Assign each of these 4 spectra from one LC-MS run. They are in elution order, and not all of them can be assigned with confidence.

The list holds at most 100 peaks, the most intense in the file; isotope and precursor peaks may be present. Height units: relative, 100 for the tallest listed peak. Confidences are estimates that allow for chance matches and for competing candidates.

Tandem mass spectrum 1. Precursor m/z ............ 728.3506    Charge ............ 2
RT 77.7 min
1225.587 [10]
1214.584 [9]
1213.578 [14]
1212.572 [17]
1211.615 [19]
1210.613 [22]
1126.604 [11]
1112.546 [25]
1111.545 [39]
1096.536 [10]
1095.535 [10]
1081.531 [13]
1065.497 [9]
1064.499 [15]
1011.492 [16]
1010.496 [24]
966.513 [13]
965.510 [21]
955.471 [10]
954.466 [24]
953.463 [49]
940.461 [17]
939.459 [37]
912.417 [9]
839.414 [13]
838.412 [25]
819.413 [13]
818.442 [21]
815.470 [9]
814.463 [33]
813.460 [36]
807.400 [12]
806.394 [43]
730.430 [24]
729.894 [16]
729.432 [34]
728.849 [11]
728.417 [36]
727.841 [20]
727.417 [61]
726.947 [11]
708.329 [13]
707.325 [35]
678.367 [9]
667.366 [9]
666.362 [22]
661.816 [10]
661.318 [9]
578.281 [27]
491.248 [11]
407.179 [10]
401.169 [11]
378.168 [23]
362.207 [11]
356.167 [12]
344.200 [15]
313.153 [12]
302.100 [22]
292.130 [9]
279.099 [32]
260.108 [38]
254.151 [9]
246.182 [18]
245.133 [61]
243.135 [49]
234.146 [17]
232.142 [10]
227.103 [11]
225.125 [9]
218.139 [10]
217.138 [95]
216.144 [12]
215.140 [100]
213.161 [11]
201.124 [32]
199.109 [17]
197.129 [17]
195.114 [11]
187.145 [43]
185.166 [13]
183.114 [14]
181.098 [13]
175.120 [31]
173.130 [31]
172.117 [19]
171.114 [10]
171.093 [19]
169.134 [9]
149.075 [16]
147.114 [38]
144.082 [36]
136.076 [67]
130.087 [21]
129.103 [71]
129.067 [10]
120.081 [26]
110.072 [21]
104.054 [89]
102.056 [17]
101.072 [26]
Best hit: EIMQFVESEQSK at M+1
Confidence: 0.99
Lower-ranked matches: nothing close
PTMs: none; Explained intensity: 35%; Species: Candida albicans
Ions assigned: y1 147.114, y2 234.146, y3 362.207, y4 491.248, y5 578.281, y6 707.325, y7 806.394, y8 953.463, y9 1081.531, y10 1212.572, b2 243.135, y1-H2O 129.103, y1-NH3 130.087, y9-NH3 1064.499, b2-H2O 225.125, b3-H2O 356.167, a1 102.056, a2 215.140, int. MQF 407.179, imm(Q) 101.072, imm(M) 104.054, imm(F) 120.081, a2 isotope 216.144, y6 isotope 708.329, y7 isotope 807.400, y8 isotope 954.466, y8 2nd isotope 955.471, y9-NH3 isotope 1065.497, y10 isotope 1213.578, y10 2nd isotope 1214.584

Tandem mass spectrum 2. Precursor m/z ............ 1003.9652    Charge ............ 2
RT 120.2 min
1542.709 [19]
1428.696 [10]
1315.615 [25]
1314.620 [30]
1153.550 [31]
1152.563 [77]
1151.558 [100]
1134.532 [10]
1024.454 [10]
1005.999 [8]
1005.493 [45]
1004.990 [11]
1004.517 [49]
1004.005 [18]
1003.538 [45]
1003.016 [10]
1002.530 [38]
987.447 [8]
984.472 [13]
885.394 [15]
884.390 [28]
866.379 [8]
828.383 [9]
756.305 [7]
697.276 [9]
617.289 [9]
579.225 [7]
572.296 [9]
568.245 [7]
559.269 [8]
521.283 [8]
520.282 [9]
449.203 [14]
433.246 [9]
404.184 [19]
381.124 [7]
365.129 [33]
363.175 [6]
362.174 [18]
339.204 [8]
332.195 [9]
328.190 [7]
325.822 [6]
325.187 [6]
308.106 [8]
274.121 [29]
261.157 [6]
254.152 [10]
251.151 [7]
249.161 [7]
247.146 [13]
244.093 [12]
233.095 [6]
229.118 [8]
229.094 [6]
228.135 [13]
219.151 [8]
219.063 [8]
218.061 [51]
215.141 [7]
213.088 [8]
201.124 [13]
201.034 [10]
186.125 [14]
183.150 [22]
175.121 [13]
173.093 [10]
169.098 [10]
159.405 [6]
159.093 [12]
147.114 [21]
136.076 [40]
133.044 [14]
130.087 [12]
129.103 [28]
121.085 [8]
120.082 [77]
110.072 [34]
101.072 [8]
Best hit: GC(+57.02)FVDLYPAVGC(+57.02)FSTNAK at M+1
Confidence: 0.99
Lower-ranked matches: nothing close
PTMs: carbamidomethylation on C2 and carbamidomethylation on C12; Explained intensity: 53%; Species: Candida albicans
Ions assigned: y1 147.114, y3 332.195, y4 433.246, y5 520.282, y8 884.390, y11 1151.558, y12 1314.620, b2 218.061, b3 365.129, b5 579.225, y1-H2O 129.103, y1-NH3 130.087, y2-NH3 201.124, y8-H2O 866.379, y11-NH3 1134.532, int. PA 169.098, int. FV-CO 219.151, int. AVG 228.135, int. DL 229.118, int. FV 247.146, int. C(+57.02)F 308.106, int. PAVG 325.187, int. VDL 328.190, int. FVD 362.174, imm(F) 120.082, imm(C(cam)) 133.044, imm(Y) 136.076, imm(F) isotope 121.085, b2 isotope 219.063, int. FVD isotope 363.175, y5 isotope 521.283, y8 isotope 885.394, y11 isotope 1152.563, y12 isotope 1315.615

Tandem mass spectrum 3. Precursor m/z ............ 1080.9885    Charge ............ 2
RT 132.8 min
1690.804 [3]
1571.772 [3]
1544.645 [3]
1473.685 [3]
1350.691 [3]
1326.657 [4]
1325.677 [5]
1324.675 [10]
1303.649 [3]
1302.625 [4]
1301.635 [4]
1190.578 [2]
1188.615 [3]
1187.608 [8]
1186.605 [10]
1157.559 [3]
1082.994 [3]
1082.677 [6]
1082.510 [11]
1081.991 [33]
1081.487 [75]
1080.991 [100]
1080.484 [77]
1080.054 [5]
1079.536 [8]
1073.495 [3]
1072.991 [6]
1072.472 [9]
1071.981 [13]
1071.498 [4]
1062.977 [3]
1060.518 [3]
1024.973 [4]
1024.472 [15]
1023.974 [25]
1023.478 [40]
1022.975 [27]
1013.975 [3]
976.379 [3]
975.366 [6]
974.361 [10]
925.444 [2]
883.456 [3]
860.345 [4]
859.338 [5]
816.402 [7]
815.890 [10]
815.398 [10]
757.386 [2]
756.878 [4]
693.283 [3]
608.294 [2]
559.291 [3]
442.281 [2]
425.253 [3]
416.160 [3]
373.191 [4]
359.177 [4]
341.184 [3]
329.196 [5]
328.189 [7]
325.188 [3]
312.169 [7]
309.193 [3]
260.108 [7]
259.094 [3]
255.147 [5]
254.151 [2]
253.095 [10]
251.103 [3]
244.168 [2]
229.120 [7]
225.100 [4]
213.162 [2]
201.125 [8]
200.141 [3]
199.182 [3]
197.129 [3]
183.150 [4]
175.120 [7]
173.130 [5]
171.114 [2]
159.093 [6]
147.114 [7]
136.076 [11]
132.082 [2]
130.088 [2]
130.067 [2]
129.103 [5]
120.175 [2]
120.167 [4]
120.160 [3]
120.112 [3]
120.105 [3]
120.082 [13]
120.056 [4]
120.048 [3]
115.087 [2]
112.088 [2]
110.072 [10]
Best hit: DHYDRGDDFYTWFLGPR at M+1
Confidence: 0.99
Lower-ranked matches: nothing close
PTMs: none; Explained intensity: 68%; Species: Candida albicans
Ions assigned: y1 175.120, y4 442.281, y9 1186.605, y10 1301.635, y12 1473.685, y13++ 815.398, y16++ 1022.975, b2 253.095, b3 416.160, b7 859.338, b8 974.361, b11++ 693.283, y2-NH3 255.147, y3-NH3 312.169, y4-NH3 425.253, y16-H2O++ 1013.975, a2 225.100, prec-NH3++ 1071.981, prec++ 1080.484, int. LG 171.114, imm(H) 110.072, imm(R-NH3) 112.088, imm(F) 120.082, imm(Y) 136.076, imm(W) 159.093, b7 isotope 860.345, b8 isotope 975.366, y16++ isotope 1023.478, y16++ 2nd isotope 1023.974, y16++ 3rd isotope 1024.472, prec++ isotope 1080.991, prec++ 2nd isotope 1081.487, prec++ 3rd isotope 1081.991, y9 isotope 1187.608, y9 2nd isotope 1188.615

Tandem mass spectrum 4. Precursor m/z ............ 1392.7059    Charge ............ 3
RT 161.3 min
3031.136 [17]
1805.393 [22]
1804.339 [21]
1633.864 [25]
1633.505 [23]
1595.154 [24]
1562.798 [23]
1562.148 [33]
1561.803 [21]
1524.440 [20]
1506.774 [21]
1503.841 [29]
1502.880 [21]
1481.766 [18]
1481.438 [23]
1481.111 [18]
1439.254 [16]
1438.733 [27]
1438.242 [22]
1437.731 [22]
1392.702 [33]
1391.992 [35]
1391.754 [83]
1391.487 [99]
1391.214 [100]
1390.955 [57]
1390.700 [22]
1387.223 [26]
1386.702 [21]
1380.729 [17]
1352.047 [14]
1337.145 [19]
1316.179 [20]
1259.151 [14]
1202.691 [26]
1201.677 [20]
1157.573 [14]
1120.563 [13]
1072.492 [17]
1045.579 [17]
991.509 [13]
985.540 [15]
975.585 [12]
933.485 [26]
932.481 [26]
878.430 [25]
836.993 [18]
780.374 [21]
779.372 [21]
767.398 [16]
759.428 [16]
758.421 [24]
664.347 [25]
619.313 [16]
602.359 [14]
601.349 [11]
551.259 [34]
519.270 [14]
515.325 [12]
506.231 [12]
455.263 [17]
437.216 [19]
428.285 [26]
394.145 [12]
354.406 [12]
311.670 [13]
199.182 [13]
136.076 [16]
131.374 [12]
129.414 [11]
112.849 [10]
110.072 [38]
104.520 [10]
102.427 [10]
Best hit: LLNNLSEIYLESIC(+57.02)SEHPN(+0.98)TPVFIYNQPEIMSPLAK at M+1
Confidence: 0.50
Lower-ranked matches: LLNNLSEIYLESIC(+57.02)SEHPNTPVFIYNQPEIMSPLAK at M+2 (prob. 0.05)
A deamidated peptide is hard to tell from a heavier isotope of the unmodified one.
Ions assigned (best match): y4 428.285, y5 515.325, y9 985.540, y12 1390.700, y23++ 1337.145, y31++ 1804.339, b4 455.263, y14-NH3 1633.864, b7-NH3 767.398, a2 199.182, prec-NH3+++ 1386.702, imm(H) 110.072, imm(Y) 136.076

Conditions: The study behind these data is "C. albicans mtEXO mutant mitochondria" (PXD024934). Species sampled: Candida albicans. Digestion of the proteins employed trypsin. Acquisition: HCD on LTQ Orbitrap Elite.